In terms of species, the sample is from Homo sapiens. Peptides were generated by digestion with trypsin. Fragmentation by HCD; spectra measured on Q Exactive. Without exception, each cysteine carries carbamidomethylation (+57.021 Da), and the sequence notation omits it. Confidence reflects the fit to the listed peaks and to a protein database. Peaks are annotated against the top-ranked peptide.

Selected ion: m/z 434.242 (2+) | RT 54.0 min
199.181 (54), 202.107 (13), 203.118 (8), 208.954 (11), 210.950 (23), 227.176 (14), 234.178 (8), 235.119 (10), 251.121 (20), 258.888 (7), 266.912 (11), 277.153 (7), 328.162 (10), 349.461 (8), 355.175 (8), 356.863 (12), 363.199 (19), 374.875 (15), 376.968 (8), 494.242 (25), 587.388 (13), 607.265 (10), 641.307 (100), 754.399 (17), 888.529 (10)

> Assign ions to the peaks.
y3 +TSR at 363.199, y4 +M at 494.242, y5 +F at 641.307, y6 +L at 754.399, b2 +LL at 227.176, a2 at 199.181

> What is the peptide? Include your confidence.
LLFMTSR, probability 99%

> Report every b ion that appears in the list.
b2.

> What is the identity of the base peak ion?
m/z 641.307 is identified as y5, representing the last 5 residues (FMTSR), charge 1+.